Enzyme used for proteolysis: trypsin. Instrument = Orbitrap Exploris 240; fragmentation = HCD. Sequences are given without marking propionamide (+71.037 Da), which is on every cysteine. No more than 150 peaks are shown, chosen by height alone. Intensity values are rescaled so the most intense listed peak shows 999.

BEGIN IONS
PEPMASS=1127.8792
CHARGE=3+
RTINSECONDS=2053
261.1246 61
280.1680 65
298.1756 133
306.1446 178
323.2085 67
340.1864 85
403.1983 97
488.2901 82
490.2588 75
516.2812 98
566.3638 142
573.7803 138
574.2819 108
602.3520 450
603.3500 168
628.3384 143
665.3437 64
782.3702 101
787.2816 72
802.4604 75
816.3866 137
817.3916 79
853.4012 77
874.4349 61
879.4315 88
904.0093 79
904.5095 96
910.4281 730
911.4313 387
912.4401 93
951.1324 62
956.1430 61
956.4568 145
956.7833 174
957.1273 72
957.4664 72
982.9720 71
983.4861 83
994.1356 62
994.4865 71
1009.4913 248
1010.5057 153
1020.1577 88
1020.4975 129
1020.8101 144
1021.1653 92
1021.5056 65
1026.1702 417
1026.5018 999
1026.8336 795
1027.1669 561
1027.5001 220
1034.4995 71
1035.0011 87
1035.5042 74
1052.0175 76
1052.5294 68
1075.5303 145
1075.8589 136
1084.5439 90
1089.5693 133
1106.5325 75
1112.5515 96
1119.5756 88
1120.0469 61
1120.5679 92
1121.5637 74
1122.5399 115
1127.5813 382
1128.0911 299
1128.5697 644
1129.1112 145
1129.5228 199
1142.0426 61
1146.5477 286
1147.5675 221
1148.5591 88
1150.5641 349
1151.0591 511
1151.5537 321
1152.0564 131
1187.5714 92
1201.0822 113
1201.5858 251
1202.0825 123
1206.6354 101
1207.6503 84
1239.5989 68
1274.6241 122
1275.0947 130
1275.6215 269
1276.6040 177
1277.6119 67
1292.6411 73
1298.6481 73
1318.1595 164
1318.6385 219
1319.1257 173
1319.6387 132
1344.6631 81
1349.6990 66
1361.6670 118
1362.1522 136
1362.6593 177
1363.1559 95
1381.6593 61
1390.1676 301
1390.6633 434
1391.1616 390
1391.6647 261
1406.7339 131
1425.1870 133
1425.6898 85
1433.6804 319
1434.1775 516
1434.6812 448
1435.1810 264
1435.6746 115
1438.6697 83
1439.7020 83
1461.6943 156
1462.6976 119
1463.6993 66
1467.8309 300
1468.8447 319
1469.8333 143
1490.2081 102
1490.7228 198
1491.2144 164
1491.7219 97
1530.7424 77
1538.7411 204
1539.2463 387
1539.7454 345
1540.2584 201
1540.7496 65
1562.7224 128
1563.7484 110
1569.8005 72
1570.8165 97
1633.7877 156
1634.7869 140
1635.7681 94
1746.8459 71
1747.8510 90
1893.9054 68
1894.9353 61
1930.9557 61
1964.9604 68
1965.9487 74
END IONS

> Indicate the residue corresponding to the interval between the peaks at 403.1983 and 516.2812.
Gap: 113.0829 | Match: leucine or isoleucine (L/I) | Residue mass: 113.0841

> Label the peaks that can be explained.
y4 490.26 | y6 782.37 | y7 853.40 | y8 910.43 | y9 1009.49 | y10 1146.55 | y10^2 573.78 | y11 1275.62 | y12 1461.69 | y13 1562.72 | y14 1633.79 | y15 1746.85 | y16 1893.91 | y17 1964.96 | y17^2 982.97 | y20^2 1150.56 | y21^2 1201.08 | y22^2 1274.62 | y24^2 1361.67 | y25^2 1390.17 | y26^2 1433.68 | y27^2 1490.21 | y28^2 1538.74 | y28^3 1026.17 | b3 306.14 | b4 403.20 | b5 516.28 | b16 1635.77 | y10-17 1129.52 | y20-17^2 1142.04 | y25-17^2 1381.66 | y26-17^2 1425.19 | b9-18 816.39 | a5 488.29 | PLS-18 internal 280.17 | PLS internal 298.18 | y10^2 iso1 574.28 | b9-18 iso1 817.39 | y8 iso1 911.43 | y8 iso2 912.44 | y28^3 iso1 1026.50 | y28^3 iso2 1026.83 | y28^3 iso3 1027.17 | y20^2 iso1 1151.06 | y20^2 iso2 1151.55 | y20^2 iso3 1152.06 | y21^2 iso1 1201.59 | y21^2 iso2 1202.08 | y25^2 iso1 1390.66 | y25^2 iso2 1391.16 | y25^2 iso3 1391.66 | y26-17^2 iso1 1425.69 | y26^2 iso1 1434.18 | y26^2 iso2 1434.68 | y26^2 iso3 1435.18 | y12 iso1 1462.70 | y12 iso2 1463.70 | y28^2 iso1 1539.25 | y28^2 iso2 1539.75 | y28^2 iso3 1540.26 | y14 iso1 1634.79 | y15 iso1 1747.85 | y17 iso1 1965.95

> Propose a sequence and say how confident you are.
TGFPLSGSSFTPTHAFLATWEHVGAYEEVSR
Estimated confidence: secure